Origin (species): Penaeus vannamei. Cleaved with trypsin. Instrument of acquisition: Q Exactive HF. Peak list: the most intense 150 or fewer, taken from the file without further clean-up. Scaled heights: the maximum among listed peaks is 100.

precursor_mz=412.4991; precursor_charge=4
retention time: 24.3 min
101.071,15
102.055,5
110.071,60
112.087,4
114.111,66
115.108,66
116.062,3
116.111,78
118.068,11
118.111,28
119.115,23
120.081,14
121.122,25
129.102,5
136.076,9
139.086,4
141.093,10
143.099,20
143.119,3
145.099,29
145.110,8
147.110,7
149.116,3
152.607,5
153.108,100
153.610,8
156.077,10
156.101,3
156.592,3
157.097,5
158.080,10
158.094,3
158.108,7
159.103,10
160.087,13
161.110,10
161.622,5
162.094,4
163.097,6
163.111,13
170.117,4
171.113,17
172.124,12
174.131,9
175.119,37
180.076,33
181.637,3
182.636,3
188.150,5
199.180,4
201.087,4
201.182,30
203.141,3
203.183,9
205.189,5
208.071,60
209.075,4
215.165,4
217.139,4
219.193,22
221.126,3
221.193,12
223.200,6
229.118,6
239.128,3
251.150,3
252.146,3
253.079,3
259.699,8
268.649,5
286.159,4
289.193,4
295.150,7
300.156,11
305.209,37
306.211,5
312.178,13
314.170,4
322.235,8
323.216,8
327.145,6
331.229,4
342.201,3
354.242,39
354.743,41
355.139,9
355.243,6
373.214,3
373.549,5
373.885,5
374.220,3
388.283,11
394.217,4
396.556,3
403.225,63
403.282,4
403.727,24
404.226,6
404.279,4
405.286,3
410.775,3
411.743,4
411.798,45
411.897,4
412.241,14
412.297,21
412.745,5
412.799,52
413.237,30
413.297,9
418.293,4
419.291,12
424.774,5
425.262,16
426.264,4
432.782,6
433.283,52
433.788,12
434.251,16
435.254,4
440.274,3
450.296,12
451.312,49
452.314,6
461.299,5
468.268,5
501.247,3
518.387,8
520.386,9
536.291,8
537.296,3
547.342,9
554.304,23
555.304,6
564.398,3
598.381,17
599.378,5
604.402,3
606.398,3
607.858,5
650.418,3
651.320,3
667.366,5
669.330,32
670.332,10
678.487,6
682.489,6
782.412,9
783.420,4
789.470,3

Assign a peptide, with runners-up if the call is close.
- [+304.2054]-QK[+304.2054]LDELHR, probability 0.99

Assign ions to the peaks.
101.071 [imm. Q], 102.055 [imm. E], 110.071 [imm. H], 112.087 [imm. R-NH3], 114.111 [tag reporter], 115.108 [tag reporter], 116.111 [tag reporter], 118.111 [tag reporter], 119.115 [tag reporter], 121.122 [tag reporter], 156.592 [y(2)++], 158.094 [y(1)-NH3+], 175.119 [y(1)+], 268.649 [y(4)-H2O++], 295.150 [y(2)-NH3+], 312.178 [y(2)+], 424.774 [b(2)-NH3++], 425.262 [y(3)+], 426.264 [y(3)+ iso1], 433.283 [b(2)++], 433.788 [b(2)++ iso1], 536.291 [y(4)-H2O+], 537.296 [y(4)-H2O+ iso1], 547.342 [b(4)++], 554.304 [y(4)+], 555.304 [y(4)+ iso1], 607.858 [y(7)++], 651.320 [y(5)-H2O+], 669.330 [y(5)+], 670.332 [y(5)+ iso1], 782.412 [y(6)+], 783.420 [y(6)+ iso1]

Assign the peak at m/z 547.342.
The peak at m/z 547.342 belongs to b(4)++, i.e. the first 4 residues (QKLD), charge 2+.

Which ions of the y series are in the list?
y1, y2, y3, y4, y5, y6 and y7.

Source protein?
Spectrin alpha chain (C7M84_018870, A0A3R7LUE4), residues 126 to 133.

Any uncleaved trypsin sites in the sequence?
1 found, after K2.